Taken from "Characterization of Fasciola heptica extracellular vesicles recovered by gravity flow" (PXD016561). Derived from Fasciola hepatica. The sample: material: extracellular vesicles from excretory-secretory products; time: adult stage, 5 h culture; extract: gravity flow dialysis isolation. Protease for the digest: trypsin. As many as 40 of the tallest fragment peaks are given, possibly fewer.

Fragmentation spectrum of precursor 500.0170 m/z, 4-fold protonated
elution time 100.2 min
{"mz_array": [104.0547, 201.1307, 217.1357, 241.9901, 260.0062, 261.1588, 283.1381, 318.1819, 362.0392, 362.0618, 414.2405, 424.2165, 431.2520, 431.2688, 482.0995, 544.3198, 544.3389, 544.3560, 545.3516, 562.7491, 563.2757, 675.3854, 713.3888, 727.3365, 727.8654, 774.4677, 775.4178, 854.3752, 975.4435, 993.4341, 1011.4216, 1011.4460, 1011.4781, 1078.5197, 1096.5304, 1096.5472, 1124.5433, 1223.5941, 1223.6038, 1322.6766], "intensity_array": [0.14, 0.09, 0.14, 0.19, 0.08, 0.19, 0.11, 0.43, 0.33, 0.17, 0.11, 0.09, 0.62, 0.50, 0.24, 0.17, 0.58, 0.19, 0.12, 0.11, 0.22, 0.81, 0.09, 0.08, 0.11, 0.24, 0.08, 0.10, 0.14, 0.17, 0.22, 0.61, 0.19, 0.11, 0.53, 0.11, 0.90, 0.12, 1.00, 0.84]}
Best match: ELRDHSDTGIVVMLIGNK
Confidence in the match: high, 90%
Modifications: none; Formula: C85H145N25O28S; Precursor neutral mass: 1996.039 Da; Residues the ladder does not order: E1-G9, N17-K18
Interpreted peaks: imm M (104.0547) | y(2) (261.1588) | y(3) (318.1819) | y(4)-NH3 (414.2405) | y(4) (431.2688) | y(5) (544.3389) | y(6) (675.3854) | y(7) (774.4677) | b(9)-H2O (993.4341) | b(9) (1011.4460) | a(10) (1096.5472) | b(10) (1124.5433) | b(11) (1223.6038) | b(12) (1322.6766)